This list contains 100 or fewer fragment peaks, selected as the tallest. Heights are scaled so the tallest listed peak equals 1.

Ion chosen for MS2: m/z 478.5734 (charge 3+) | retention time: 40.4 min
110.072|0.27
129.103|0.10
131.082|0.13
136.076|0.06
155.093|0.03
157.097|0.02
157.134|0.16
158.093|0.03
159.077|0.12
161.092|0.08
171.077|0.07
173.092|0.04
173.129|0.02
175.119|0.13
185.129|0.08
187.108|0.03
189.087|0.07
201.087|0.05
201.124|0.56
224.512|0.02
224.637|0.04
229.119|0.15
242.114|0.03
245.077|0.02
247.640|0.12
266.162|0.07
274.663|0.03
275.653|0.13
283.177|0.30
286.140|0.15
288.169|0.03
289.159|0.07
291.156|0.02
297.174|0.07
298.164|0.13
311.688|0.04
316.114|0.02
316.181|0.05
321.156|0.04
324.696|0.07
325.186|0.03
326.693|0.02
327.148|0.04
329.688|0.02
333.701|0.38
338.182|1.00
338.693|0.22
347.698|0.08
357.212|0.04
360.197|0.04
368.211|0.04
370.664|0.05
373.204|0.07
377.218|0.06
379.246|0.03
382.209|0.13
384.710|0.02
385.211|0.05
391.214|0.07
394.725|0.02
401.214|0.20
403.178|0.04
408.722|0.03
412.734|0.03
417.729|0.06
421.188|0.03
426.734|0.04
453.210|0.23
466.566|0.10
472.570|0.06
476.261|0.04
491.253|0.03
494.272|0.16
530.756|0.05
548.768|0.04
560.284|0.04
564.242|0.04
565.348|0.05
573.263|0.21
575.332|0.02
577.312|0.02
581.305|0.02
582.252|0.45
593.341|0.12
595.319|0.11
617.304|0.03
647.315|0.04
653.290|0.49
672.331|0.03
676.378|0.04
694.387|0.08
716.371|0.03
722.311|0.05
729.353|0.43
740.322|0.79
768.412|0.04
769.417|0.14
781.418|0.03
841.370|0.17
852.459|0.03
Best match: HKLDVTSAEDYR 99%
Modified residues: none
Formula: C61H96N18O22
Bonds covered: 10 of 11
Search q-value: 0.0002
Order not fixed by the main ion series: H1-K2
Labelled peaks: 110.072 Imm-H; 131.082 SA-CO internal; 136.076 Imm-Y; 158.093 y1-NH3; 159.077 SA internal; 161.092 TS-CO internal; 171.077 TS-H2O internal; 173.092 AE-CO internal; 173.129 VT-CO internal; 175.119 y1; 189.087 TS internal; 201.087 AE internal; 201.124 VT internal; 245.077 ED internal; 247.640 b4²⁺; 266.162 b2; 288.169 b5-H2O²⁺; 297.174 b5²⁺; 316.114 AED internal; 321.156 y2-NH3; 327.148 y5²⁺; 338.182 y2; 338.693 b6-H2O²⁺; 347.698 b6²⁺; 357.212 KLD internal; 370.664 y6²⁺; 379.246 b3; 382.209 b7-H2O²⁺; 391.214 b7²⁺; 417.729 b8-H2O²⁺; 421.188 y7²⁺; 426.734 b8²⁺; 453.210 y3; 472.570 precursor-H2O³⁺; 476.261 b4-H2O; 491.253 b9²⁺; 494.272 b4; 548.768 b10²⁺; 564.242 y4-H2O; 565.348 a5; 575.332 b5-H2O; 582.252 y4; 593.341 b5; 653.290 y5; 676.378 b6-H2O; 694.387 b6; 722.311 y6-H2O; 740.322 y6; 781.418 b7; 841.370 y7; 852.459 b8
Probably co-isolated: DIGVGDPER, charge 2, m/z 479.24; its peaks: 229.119 b2; 286.140 b3; 385.211 b4; 401.214 y3; 573.263 y5; 672.331 y6; 729.353 y7

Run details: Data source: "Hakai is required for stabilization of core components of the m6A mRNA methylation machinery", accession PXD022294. Biological source: Drosophila melanogaster. Experimental condition: strain: S2R+; material: cells; silac mix: Hakai knockdown (heavy) vs lacZ control knockdown (light), forward. Cleavage enzyme: trypsin. Instrument used: Q Exactive Plus. Fragmentation used: HCD.